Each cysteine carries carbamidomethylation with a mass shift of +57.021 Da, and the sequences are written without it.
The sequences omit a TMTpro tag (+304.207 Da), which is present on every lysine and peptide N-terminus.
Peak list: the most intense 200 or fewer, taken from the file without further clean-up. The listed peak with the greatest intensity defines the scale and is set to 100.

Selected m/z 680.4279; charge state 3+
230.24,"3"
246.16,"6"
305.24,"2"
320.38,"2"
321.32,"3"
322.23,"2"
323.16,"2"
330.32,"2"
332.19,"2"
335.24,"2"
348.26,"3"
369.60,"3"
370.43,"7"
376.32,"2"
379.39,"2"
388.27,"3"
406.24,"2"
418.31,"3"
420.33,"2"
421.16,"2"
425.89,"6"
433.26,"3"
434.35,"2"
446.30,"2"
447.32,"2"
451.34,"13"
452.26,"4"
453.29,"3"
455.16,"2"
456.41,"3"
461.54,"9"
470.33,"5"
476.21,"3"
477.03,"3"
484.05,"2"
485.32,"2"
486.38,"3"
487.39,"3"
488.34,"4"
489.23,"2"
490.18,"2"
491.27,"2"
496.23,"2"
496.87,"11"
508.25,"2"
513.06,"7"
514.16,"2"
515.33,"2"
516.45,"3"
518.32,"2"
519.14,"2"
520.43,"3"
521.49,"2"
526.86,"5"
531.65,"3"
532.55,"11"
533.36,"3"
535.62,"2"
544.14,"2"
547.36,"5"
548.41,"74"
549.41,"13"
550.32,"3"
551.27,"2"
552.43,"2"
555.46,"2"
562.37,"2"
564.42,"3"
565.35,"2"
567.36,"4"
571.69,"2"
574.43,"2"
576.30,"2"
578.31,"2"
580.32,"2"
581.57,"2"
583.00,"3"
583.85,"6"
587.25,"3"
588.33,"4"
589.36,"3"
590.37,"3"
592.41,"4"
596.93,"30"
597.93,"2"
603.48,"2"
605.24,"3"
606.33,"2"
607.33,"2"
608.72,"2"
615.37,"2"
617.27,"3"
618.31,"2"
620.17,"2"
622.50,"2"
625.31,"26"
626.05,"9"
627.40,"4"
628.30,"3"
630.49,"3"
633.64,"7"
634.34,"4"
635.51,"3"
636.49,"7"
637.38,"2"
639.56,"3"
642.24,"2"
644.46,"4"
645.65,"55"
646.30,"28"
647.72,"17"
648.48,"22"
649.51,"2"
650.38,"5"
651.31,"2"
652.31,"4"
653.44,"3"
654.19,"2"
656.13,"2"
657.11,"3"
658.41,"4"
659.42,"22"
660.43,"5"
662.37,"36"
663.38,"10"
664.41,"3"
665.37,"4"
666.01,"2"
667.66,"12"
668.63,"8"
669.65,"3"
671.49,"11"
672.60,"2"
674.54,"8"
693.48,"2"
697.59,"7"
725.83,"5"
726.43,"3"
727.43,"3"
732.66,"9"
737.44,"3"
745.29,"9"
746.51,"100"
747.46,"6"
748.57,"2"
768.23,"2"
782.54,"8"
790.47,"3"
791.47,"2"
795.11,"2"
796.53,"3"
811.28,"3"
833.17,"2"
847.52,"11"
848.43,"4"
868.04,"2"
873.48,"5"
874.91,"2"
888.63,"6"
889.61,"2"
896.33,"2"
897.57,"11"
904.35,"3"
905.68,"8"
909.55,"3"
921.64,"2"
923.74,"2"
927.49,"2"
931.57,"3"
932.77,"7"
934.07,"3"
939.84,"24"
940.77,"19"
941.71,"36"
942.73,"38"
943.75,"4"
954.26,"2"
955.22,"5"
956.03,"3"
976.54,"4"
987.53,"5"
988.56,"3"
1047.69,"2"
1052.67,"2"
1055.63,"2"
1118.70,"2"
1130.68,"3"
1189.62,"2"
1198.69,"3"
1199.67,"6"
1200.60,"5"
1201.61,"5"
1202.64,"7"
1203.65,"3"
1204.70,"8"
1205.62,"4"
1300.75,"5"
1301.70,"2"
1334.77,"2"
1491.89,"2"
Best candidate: KLAAAEGLEPK - very high, 99%
Precursor mass error: +0.5 ppm
Share of listed intensity explained: 28%
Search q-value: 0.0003
Measured neutral mass: 2038.262 Da
Order not shown by the fragments: K1-A3, L8-E9
Ions assigned: 746.51 b9^2; 548.41 y2; 596.93 b6^2; 625.31 b7^2; 659.42 y3-H2O; 451.34 y1; 549.41 y2 isotope; 532.55 b5^2; 847.52 y5; 496.87 b4^2; 461.54 b3^2; 976.54 y6; 452.26 y1 isotope; 848.43 y5 isotope; 790.47 y4; 1047.69 y7; 1491.89 b9; 791.47 y4 isotope

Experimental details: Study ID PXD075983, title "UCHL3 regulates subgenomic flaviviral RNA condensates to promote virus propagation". This sample is of Homo sapiens origin. Experimental condition: strain: HEK293; material: streptavidin pulldown of cell lysate; extract: biotinylated proteins (BASU proximity labelling, streptavidin enrichment); mixed conditions: ZIKV sfRNA-BoxB or control RNA motif, Zika virus or mock infection. The digesting enzyme was trypsin. For these measurements the instrument was Q Exactive HF and fragmentation was done by CID. Low-resolution MS/MS; allow 0.5 m/z on fragment masses.